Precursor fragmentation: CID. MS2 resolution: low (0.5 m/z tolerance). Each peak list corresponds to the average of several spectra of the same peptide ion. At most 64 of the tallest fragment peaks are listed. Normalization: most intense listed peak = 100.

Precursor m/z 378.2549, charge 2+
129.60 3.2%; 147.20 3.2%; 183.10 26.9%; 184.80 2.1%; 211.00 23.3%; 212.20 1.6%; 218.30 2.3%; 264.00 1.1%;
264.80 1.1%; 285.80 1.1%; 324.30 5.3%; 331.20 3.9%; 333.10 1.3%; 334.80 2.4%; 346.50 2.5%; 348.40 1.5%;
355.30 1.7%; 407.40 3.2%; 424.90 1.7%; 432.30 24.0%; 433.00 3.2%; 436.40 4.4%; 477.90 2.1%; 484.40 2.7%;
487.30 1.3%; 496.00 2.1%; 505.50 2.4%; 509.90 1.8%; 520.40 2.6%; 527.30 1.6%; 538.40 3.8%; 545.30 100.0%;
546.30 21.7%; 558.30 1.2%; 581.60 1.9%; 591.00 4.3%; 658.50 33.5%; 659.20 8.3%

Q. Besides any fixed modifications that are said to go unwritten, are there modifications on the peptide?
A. Modifications to report: none.

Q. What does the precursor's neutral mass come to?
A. A neutral mass of 754.495 Da follows from (m/z − 1.00728) × 2.

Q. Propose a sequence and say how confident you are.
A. PLITLAK
Estimated confidence: high

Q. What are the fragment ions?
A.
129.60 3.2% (unassigned); 147.20 3.2% (y(1)); 183.10 26.9% (a(2)); 184.80 2.1% (unassigned); 211.00 23.3% (b(2)); 212.20 1.6% (unassigned); 218.30 2.3% (y(2)); 264.00 1.1% (unassigned);
264.80 1.1% (unassigned); 285.80 1.1% (unassigned); 324.30 5.3% (b(3)); 331.20 3.9% (y(3)); 333.10 1.3% (unassigned); 334.80 2.4% (unassigned); 346.50 2.5% (unassigned); 348.40 1.5% (unassigned);
355.30 1.7% (unassigned); 407.40 3.2% (b(4)-18); 424.90 1.7% (unassigned); 432.30 24.0% (y(4)); 433.00 3.2% (unassigned); 436.40 4.4% (unassigned); 477.90 2.1% (unassigned); 484.40 2.7% (unassigned);
487.30 1.3% (unassigned); 496.00 2.1% (unassigned); 505.50 2.4% (unassigned); 509.90 1.8% (unassigned); 520.40 2.6% (b(5)-18); 527.30 1.6% (unassigned); 538.40 3.8% (b(5)); 545.30 100.0% (y(5));
546.30 21.7% (y(5) iso1); 558.30 1.2% (unassigned); 581.60 1.9% (unassigned); 591.00 4.3% (unassigned); 658.50 33.5% (y(6)); 659.20 8.3% (unassigned)

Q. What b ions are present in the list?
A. b2, b3 and b5.

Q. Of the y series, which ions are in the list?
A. y1, y2, y3, y4, y5 and y6.

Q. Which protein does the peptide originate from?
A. Large ribosomal subunit protein bL17 (rplQ, P0AG44), residues 50 to 56.